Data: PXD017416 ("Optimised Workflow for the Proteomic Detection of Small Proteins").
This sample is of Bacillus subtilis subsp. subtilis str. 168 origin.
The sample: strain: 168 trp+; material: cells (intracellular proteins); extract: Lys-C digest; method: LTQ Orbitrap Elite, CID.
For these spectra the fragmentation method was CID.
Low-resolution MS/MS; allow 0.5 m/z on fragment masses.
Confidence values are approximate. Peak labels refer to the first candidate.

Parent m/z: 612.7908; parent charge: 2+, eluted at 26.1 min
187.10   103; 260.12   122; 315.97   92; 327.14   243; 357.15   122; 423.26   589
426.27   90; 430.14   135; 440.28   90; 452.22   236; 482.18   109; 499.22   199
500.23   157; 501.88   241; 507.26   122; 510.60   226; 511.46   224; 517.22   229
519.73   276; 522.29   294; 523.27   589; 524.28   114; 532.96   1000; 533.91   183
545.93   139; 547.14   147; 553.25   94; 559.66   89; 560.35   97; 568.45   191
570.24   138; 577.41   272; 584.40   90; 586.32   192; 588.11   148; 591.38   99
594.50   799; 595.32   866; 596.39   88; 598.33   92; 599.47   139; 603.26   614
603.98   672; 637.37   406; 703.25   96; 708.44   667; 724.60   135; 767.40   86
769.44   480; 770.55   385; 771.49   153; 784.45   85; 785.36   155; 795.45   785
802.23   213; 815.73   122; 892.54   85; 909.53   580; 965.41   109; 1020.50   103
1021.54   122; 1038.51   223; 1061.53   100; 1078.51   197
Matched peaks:
260.12  y2
423.26  y3
522.29  y4
637.37  y5
708.44  y6
795.45  y7
909.53  y8
1038.51  y9
519.73  y9++
577.41  y10++
187.10  b2
430.14  b4
517.22  b5
703.25  b7
965.41  b9
1078.51  b10
1020.50  y9-H2O
1021.54  y9-NH3
499.22  b5-H2O
570.24  b6-H2O
785.36  b8-NH3
1061.53  b10-NH3
603.98  prec-H2O++
What it could be: {"ADENSADVYLK": "99%"}
PTMs: none; Theoretical neutral mass: 1223.5670 Da; Intensity explained: 41%; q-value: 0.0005; From protein: Cysteine synthase (cysK, P37887); Position in protein: 24-34; Protein's organism: Bacillus subtilis; Cleavage: one end was not made by the enzyme